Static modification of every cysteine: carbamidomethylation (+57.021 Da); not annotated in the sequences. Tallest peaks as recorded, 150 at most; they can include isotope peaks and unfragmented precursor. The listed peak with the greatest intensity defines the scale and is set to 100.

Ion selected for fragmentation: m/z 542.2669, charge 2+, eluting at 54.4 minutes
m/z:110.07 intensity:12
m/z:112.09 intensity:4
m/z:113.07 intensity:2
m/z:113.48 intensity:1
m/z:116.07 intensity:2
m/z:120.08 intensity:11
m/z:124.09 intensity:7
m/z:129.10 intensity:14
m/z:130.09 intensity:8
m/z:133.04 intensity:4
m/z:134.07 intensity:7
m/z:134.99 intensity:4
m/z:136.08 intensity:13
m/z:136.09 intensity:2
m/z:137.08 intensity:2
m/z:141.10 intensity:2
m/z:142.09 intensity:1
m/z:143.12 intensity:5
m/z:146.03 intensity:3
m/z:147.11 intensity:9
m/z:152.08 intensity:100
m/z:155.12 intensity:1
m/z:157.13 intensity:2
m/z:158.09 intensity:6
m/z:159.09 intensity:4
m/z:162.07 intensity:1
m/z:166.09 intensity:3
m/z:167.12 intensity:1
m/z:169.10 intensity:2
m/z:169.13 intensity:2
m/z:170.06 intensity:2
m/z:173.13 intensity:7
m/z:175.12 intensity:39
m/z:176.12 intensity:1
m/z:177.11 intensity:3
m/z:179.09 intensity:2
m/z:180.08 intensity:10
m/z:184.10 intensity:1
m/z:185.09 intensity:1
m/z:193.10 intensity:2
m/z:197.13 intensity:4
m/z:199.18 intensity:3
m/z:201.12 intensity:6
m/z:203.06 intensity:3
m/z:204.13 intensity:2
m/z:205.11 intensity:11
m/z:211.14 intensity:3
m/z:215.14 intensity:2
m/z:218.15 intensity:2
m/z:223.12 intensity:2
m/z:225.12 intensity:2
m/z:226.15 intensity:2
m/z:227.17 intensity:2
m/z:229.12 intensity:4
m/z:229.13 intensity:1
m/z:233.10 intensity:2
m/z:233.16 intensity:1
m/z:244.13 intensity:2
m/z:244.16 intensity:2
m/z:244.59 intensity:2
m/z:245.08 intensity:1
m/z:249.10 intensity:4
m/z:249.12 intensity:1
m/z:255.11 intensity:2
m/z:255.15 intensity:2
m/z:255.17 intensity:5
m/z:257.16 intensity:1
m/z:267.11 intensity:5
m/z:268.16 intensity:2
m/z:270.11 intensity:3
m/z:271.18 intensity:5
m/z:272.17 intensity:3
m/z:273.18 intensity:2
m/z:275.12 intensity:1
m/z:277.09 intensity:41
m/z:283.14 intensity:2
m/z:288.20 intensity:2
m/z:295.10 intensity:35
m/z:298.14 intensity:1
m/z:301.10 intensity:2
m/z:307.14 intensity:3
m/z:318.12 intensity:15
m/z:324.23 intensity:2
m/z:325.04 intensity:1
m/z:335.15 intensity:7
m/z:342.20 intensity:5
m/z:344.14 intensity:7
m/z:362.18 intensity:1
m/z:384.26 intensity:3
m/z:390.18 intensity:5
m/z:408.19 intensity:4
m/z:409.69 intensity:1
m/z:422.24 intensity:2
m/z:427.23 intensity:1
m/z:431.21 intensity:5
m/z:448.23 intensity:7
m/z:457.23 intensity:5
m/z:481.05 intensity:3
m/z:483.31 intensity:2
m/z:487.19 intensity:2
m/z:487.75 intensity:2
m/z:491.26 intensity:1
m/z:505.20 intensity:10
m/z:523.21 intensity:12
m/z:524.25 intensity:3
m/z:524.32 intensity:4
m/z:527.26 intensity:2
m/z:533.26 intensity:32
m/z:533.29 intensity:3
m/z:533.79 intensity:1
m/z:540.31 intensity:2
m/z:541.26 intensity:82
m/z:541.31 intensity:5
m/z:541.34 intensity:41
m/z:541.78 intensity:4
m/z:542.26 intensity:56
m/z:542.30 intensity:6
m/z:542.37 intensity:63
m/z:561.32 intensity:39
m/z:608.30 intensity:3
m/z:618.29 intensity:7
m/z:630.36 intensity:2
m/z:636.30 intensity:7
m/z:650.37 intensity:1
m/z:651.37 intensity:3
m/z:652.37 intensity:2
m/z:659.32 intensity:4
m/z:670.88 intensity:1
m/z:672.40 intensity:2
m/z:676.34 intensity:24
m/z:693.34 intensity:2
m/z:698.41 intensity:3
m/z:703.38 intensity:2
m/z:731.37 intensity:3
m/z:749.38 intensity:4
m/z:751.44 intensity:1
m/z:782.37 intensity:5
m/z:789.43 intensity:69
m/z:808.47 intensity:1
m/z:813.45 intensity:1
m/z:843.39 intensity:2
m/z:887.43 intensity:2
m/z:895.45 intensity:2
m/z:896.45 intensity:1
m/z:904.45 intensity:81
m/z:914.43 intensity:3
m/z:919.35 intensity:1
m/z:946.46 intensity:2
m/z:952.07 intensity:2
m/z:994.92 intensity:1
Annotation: 175.12 is y1 +R, 335.15 is y2 +C, 448.23 is y3 +I, 561.32 is y4 +L, 676.34 is y5 +D, 789.43 is y6 +L, 904.45 is y7 +D, 180.08 is b1 +(ac)-H, 295.10 is b2 +D, 408.19 is b3 +L, 523.21 is b4 +D, 636.30 is b5 +L, 749.38 is b6 +I, 158.09 is y1-17, 318.12 is y2-17, 431.21 is y3-17, 659.32 is y5-17, 887.43 is y7-17, 277.09 is b2-18, 390.18 is b3-18, 505.20 is b4-18, 618.29 is b5-18, 731.37 is b6-18, 152.08 is a1, 267.11 is a2, 608.30 is a5, 533.26 is p-18^2, 542.26 is p^2, 199.18 is int. LI-28, 201.12 is int. DL-28, 227.17 is int. LI, 229.12 is int. DL, 342.20 is int. LDL, 344.14 is int. DLD, 457.23 is int. DLDL, 110.07 is H immonium, 112.09 is R-17 immonium, 133.04 is C(cam) immonium, 176.12 is y1+i
Best candidate: (ac)-HDLDLICR
Confidence in the match: 0.99
Mods: acetylation on the N-terminus; Chemical formula: C45H74N14O15S; Precursor error: +1.3 ppm; Neutral mass: 1082.519 Da; Order not fixed by the main ion series: none

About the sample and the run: Material from Homo sapiens was analysed. Sample details: clinical group: histologically normal; time: adult; material: testis; extract: SDS-PAGE gel protein fractionation; method: gel fractionation, LTQ Orbitrap Elite; fraction: 17. The enzyme used for digestion was trypsin. These are HCD spectra.